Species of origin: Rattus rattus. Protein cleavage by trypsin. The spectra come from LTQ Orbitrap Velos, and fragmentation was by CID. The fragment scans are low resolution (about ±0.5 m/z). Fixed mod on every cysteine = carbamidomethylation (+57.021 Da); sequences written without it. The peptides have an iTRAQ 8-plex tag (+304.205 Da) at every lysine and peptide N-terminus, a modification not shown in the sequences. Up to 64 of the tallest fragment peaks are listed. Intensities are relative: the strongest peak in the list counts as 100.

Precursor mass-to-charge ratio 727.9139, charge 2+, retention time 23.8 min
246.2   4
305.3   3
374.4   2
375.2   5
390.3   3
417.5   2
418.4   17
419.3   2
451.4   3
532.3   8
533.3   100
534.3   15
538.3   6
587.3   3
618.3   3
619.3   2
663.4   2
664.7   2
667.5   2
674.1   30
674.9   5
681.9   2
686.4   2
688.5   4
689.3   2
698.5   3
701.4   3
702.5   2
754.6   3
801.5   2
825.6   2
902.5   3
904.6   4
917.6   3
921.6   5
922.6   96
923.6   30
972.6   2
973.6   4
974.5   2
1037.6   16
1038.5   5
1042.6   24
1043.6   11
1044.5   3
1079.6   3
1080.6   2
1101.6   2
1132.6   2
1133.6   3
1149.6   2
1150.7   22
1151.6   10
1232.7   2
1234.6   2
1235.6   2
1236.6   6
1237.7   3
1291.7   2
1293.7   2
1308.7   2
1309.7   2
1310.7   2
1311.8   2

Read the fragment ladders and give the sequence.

The precursor ion at m/z 727.9139 carries charge 2+, so its neutral mass is 1453.813 Da.

y-ion ladder, read starting at the C-terminus, from H2O plus a proton (19.018):
y1 451.4: +432.4 = K(+304.21)
y2 538.3: +86.9 = S
y3 667.5: +129.2 = E
y4 754.6: +87.1 = S
y6 922.6: +168.0 = tentatively A + P, order unknown
y7 1037.6: +115.0 = D
Whole peptide (MH+) minus the last y ion: 417.2 = L/I with the terminal +304.21

The b ions, taken from the N-terminus, build up from a proton (1.007):
b1 418.4: +417.4 = L/I with the terminal +304.21
b2 533.3: +114.9 = D
b4 701.4: +168.1 = tentatively A + P, order unknown
b6 917.6: +216.2 = tentatively D + T, or E + S, order unknown
From: last b ion; to: whole peptide (MH+ - H2O); difference: 519.2 = tentatively K(+304.21) + S, order unknown

Together the steps give LD[gap 168.1]SESK, with each open stretch written as its mass. L stands for leucine or isoleucine, which have the same mass.

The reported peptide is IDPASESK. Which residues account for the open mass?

Gap 168.1 -> PA (168.090)
Total: 1453.824 Da calculated, 1453.813 Da from the precursor.

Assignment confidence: fairly confident
Identified fragments:
m/z 533.3: b_2
m/z 922.6: y_6
m/z 923.6: y_6 isotope
m/z 418.4: b_1
m/z 1037.6: y_7
m/z 534.3: b_2 isotope
m/z 538.3: y_2
m/z 1038.5: y_7 isotope
m/z 904.6: y_6-18
m/z 390.3: a_1
m/z 451.4: y_1
m/z 917.6: b_6
m/z 754.6: y_4
m/z 701.4: b_4
m/z 419.3: b_1 isotope
m/z 667.5: y_3